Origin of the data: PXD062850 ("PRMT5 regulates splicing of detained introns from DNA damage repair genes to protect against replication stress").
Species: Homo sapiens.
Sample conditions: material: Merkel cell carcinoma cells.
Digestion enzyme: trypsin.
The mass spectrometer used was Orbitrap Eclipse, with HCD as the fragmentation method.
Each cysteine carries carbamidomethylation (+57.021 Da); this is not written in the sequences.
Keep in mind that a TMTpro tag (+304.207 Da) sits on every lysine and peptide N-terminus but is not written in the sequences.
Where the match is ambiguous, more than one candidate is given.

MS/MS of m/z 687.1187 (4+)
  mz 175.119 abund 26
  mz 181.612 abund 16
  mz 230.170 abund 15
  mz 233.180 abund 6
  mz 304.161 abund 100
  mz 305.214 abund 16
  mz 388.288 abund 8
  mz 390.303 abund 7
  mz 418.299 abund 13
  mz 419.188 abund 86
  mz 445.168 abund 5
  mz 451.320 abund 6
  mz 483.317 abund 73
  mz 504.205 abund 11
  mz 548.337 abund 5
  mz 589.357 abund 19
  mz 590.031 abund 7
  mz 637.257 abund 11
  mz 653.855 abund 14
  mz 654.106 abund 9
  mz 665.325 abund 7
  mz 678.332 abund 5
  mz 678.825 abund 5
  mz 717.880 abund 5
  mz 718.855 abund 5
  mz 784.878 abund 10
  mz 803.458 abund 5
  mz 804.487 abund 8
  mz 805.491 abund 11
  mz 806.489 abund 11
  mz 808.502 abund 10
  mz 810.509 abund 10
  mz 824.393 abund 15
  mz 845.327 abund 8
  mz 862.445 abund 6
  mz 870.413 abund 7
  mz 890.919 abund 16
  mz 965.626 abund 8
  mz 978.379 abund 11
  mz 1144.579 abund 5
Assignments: 175.119: y1 +R; 304.161: y2 +E; 419.188: y3 +D; 637.257: y4 +W[+31.9898]; 978.379: y7 +PED; 784.878: y10++ +ASK; 890.919: y12++ +PD; 418.299: b1 +I; 965.626: b3 +KD; 483.317: b3++; 589.357: b5++ +PD; 590.031: b8+++ +ASK; 390.303: a1; 548.337: int. KD; 803.458: int. PDASK; 305.214: cleaved tag
Best candidate: IKDPDASKPEDW[+31.9898]DER (probable)
Modifications: dioxidation on W12; Mass error: +0.7 ppm; Matched intensity: 67%; Bonds covered: 8 of 14; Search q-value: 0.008; Order not fixed by the main ion series: K2-D3, P4-D5, A6-K8, P9-D11